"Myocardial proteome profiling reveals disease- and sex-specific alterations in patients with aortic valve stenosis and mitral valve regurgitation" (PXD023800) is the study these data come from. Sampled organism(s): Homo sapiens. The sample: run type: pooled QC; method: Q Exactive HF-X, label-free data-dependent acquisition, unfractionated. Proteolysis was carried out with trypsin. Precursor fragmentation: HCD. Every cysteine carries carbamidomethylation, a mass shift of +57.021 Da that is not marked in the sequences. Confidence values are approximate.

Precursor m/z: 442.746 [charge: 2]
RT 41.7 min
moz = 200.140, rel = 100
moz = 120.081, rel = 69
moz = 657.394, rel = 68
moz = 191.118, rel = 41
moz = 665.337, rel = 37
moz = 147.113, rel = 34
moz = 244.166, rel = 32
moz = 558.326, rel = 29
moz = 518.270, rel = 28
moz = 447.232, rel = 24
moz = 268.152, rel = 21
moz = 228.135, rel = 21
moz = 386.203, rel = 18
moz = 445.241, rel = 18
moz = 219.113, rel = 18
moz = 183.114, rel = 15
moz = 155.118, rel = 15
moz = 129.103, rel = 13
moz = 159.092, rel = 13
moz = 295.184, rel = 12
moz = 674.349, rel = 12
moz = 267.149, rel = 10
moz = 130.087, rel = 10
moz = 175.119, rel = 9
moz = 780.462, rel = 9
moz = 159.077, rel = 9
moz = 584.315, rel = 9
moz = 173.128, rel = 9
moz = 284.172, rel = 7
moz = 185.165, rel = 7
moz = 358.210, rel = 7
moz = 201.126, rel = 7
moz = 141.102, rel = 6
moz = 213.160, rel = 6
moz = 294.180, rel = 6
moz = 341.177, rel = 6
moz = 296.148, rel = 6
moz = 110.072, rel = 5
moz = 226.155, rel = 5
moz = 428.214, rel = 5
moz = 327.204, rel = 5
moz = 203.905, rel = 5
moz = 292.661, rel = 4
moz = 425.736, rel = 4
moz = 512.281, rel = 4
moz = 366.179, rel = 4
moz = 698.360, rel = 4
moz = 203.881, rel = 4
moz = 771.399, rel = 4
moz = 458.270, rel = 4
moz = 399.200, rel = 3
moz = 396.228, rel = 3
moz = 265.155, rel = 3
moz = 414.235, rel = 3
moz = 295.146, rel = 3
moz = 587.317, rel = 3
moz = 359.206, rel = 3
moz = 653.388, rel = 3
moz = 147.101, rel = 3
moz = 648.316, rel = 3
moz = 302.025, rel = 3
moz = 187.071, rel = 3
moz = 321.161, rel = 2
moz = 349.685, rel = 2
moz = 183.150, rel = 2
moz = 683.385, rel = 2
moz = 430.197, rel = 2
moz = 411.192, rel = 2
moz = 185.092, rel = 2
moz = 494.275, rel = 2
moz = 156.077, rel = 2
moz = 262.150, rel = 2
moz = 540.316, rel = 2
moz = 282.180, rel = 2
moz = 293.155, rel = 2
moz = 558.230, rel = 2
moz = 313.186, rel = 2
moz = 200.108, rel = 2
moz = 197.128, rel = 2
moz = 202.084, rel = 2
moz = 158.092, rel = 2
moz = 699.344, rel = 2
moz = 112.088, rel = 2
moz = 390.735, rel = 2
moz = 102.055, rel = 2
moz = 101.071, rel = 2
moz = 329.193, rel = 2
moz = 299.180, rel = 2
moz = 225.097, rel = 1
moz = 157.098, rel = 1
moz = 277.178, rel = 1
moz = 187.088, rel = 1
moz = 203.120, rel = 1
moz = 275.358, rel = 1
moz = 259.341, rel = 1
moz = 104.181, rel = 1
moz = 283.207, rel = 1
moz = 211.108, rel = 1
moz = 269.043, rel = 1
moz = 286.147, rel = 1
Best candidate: IPSEVPSR
Certainty: probable, 90%
Molecular formula: C38H65N11O13; Theoretical neutral mass: 883.4763 Da; Intensity explained: 7%; Bonds covered: 7 of 7; Protein match: Proline-rich basic protein 1 (PROB1, E7EW31); Measured neutral mass: 883.477 Da; Stretches of unproven order: none
Ions assigned:
175.119 → y1+ +R
262.150 → y2+ +S
359.206 → y3+ +P
458.270 → y4+ +V
587.317 → y5+ +E
674.349 → y6+ +S
771.399 → y7+ +P
386.203 → y7++
158.092 → y1-NH3+
183.150 → a2+
102.055 → immonium E
112.088 → immonium R-NH3